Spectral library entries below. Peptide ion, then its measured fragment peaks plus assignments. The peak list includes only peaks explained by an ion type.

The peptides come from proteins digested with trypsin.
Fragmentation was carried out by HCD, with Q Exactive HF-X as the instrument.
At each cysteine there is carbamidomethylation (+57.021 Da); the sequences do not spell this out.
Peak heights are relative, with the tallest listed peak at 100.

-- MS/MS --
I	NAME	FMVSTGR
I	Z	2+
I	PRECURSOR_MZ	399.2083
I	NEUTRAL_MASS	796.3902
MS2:
104.0545|3 immonium M
120.0826|44 immonium F
158.0970|6 y1-NH3
159.0786|5 int TG
175.1212|12 y1
187.1101|2 int VS
215.1163|2 y2-NH3
231.1174|3 int MV
232.1444|2 y2
251.1245|61 a2
279.1198|18 b2
316.1658|3 y3-NH3
333.1913|4 y3
403.1980|3 y4-NH3
420.2256|42 y4
501.2828|4 y5-H2O
502.2703|3 y5-NH3
519.2955|100 y5
650.3374|19 y6
Match probability: 99%

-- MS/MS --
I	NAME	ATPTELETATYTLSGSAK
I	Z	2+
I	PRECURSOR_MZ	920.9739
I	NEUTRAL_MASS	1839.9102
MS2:
129.1043|7 y1-H2O
145.0993|12 a2
147.1146|8 y1
171.1149|19 int TP-CO
173.0946|10 b2
181.0997|17 int TP-H2O
199.1104|38 int TP
218.1532|8 y2
231.1004|8 int TE
243.1374|8 int EL
252.1360|6 b3-H2O
305.1856|7 y3
310.1437|42 int PTE-H2O
328.1544|57 int PTE
353.1873|6 b4-H2O
362.2077|15 y4
372.1830|5 int ELE
441.2408|36 int PTEL
449.2410|31 y5
482.2299|17 b5-H2O
500.2415|13 b5
562.3256|14 y6
570.2844|37 int PTELE
595.3171|17 b6-H2O
613.3291|12 b6
663.3785|30 y7
671.3328|15 int PTELET
724.3611|20 b7-H2O
742.3727|15 b7
825.4109|8 b8-H2O
825.9261|38 y16-H2O++
826.4343|53 y8
834.9312|100 y16++
843.4213|6 b8
911.9693|9 parent-H2O++
927.4901|66 y9
998.5286|52 y10
1081.5630|7 y11-H2O
1099.5768|88 y11
1210.6078|11 y12-H2O
1228.6215|80 y12
1341.7058|54 y13
1470.7534|24 y14
1571.8042|12 y15
Match probability: 99%

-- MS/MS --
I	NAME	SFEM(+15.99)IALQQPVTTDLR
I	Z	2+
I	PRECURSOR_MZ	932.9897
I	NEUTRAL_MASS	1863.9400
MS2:
101.0726|5 immonium Q
120.0826|11 immonium F
175.1212|13 y1
207.1156|17 a2
233.1348|6 int M(+15.99)I-CO
235.1108|16 b2
242.1530|6 int LQ
261.1297|6 int M(+15.99)I
277.0895|21 int EM(+15.99)
288.2069|40 y2
332.1681|9 int M(+15.99)IA
364.1547|20 b3
372.1625|6 int EM(+15.99)I-H2O
390.1768|6 int EM(+15.99)I
403.2394|6 y3
461.2109|6 int EM(+15.99)IA
493.1788|7 b4-H2O
504.2813|10 y4
511.1920|43 b4
560.2783|7 b5-CH4SO
596.2830|13 a5
605.3341|19 y5
624.2784|16 b5
631.3150|12 b6-CH4SO
667.3223|6 a6
677.3029|12 b6-H2O
695.3168|23 b6
790.3857|6 b7-H2O
801.4575|100 y7
808.4030|11 b7
900.9959|6 parent-CH4SO++
912.4912|12 y8-NH3
929.5184|44 y8
936.4619|5 b8
1040.5538|15 y9-NH3
1057.5760|59 y9
1170.6631|50 y10
1224.6763|7 y11-NH3
1241.7024|55 y11
1354.7963|15 y12
Match probability: 99%

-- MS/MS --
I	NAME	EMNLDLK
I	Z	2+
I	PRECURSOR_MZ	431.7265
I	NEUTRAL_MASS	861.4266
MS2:
102.0566|13 a1
104.0546|18 immonium M
129.1041|64 y1-H2O
130.0882|32 y1-NH3
147.1148|72 y1
233.0988|30 a2
242.1899|14 y2-H2O
243.0833|26 b2-H2O
260.2003|100 y2
343.1660|25 int NLD
357.1274|66 b3-H2O
375.2290|64 y3
488.3156|27 y4
585.3326|32 y5-NH3
602.3592|69 y5
733.3992|7 y6
Match probability: 99%